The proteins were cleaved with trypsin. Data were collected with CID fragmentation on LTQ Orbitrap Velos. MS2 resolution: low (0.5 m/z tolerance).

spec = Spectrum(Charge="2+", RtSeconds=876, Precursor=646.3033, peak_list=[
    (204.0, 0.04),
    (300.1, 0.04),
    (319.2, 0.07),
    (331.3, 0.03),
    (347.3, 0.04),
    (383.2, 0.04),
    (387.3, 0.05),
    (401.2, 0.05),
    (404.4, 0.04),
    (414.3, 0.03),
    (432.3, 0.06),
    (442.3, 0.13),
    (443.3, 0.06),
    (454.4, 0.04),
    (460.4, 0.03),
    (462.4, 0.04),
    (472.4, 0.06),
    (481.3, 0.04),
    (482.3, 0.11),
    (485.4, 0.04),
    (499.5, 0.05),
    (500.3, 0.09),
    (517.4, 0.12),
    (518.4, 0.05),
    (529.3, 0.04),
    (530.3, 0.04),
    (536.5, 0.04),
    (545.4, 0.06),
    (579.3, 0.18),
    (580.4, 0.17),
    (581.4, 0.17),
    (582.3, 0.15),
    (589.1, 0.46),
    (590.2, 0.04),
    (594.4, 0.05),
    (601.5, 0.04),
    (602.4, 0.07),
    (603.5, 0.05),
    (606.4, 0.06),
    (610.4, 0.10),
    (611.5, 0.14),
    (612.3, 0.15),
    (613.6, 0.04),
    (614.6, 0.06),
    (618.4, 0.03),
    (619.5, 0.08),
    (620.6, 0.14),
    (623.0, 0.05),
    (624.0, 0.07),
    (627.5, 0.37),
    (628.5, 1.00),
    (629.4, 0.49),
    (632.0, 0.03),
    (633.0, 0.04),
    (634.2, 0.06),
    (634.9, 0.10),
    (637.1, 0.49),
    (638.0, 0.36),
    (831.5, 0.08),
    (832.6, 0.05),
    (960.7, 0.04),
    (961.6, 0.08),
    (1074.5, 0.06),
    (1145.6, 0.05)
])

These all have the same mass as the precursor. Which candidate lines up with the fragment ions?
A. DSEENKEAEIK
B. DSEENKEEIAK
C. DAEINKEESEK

DSEENKEEIAK, choice B. Count the b and y ions that match: 7 for A, 10 for B and 3 for C.

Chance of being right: 0.99
Peak annotations: 331.3 y3, 460.4 y4, 831.5 y7, 960.7 y8, 545.4 y9++, 961.6 b8, 1074.5 b9, 1145.6 b10, 442.3 y4-H2O, 589.1 y10++ or y5, 637.1 precursor-H2O++